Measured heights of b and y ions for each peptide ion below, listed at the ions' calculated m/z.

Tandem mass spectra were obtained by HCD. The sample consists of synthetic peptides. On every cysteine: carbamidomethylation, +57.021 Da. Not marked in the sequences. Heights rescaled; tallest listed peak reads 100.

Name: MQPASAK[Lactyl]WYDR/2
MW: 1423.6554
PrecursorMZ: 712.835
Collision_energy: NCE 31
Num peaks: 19
175.119 18 y1
260.106 31 b2
290.146 3 y2
357.159 1 b3
420.206 1 y5 2+
453.209 6 y3
455.725 1 y6 2+
534.759 1 y8 2+
583.285 41 y9 2+
625.779 1 b10 2+
639.289 14 y4
647.315 5 y10 2+
839.405 10 y5
910.442 8 y6
997.474 23 y7
1068.511 13 y8
1135.524 1 b9
1165.564 100 y9
1293.622 1 y10

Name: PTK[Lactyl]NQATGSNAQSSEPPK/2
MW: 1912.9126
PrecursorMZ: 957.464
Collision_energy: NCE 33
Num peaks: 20
147.113 3 y1
199.108 3 b2
244.166 18 y2
341.218 100 y3
399.224 11 b3
470.261 4 y4
513.267 12 b4
557.293 4 y5
641.325 9 b5
644.325 8 y6
712.362 5 b6
772.384 4 y7
843.421 5 y8
957.464 33 y9
1044.496 3 y10
1101.517 18 y11
1202.565 20 y12
1273.602 23 y13
1401.661 9 y14
1515.703 11 y15

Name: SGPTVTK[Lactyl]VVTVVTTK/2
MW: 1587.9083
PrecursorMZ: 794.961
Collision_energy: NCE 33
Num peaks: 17
147.113 98 y1
242.114 6 b3
248.160 18 y2
343.161 15 b4
349.208 26 y3
372.200 6 b7 2+
442.230 11 b5
448.277 42 y4
547.345 16 y5
648.393 38 y6
722.935 17 y13 2+
747.461 38 y7
846.529 37 y8
1046.646 38 y9
1147.693 100 y10
1246.762 20 y11
1347.809 13 y12

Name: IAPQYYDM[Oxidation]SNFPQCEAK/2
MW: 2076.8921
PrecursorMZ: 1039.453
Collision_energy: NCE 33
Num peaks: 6
147.113 58 y1
185.128 30 b2
218.150 100 y2
347.193 38 y3
410.240 19 b4
573.303 21 b5

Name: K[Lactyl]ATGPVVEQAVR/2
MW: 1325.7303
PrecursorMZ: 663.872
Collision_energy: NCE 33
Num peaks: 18
175.119 17 y1
272.160 30 b2
274.187 2 y2
345.224 4 y3
373.208 28 b3
430.230 5 b4
449.261 10 y8 2+
473.283 12 y4
477.772 3 y9 2+
527.282 1 b5
528.296 2 y10 2+
602.326 21 y5
701.394 24 y6
800.462 8 y7
897.515 54 y8
954.537 60 y9
1055.584 100 y10
1126.621 26 y11

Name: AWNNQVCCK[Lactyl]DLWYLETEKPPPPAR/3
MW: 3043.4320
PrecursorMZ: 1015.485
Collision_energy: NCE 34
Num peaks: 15
175.119 27 y1
258.124 26 b2
372.167 7 b3
440.262 6 y4
486.210 6 b4
537.314 23 y5
634.367 100 y6
713.337 6 b6
762.462 14 y7
906.470 6 y15 2+
992.552 14 y9
1121.595 19 y10
1234.679 18 y11
1397.742 21 y12
1583.822 12 y13

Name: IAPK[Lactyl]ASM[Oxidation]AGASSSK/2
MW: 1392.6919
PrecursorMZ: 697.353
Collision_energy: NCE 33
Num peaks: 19
147.113 3 y1
185.128 6 b2
234.145 4 y2
321.177 4 y3
408.209 6 y4
479.246 1 y5
482.297 1 b4
536.267 5 y6
537.268 1 b11 2+
553.334 1 b5
556.766 5 y11 2+
605.293 100 y12 2+
607.305 5 y7
640.811 4 y13 2+
754.340 2 y8
841.372 12 y9
912.409 26 y10
1112.525 8 y11
1209.578 13 y12

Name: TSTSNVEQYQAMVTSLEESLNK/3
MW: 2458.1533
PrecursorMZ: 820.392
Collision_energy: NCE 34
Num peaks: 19
147.113 19 y1
189.087 17 b2
261.156 37 y2
374.240 10 y3
461.272 38 y4
491.210 5 b5
590.278 18 b6
590.314 17 y5
719.357 40 y6
832.441 30 y7
847.379 30 b8
919.473 54 y8
1010.443 18 b9
1020.521 100 y9
1119.589 42 y10
1138.501 7 b10
1209.538 24 b11
1250.630 30 y11
1321.667 19 y12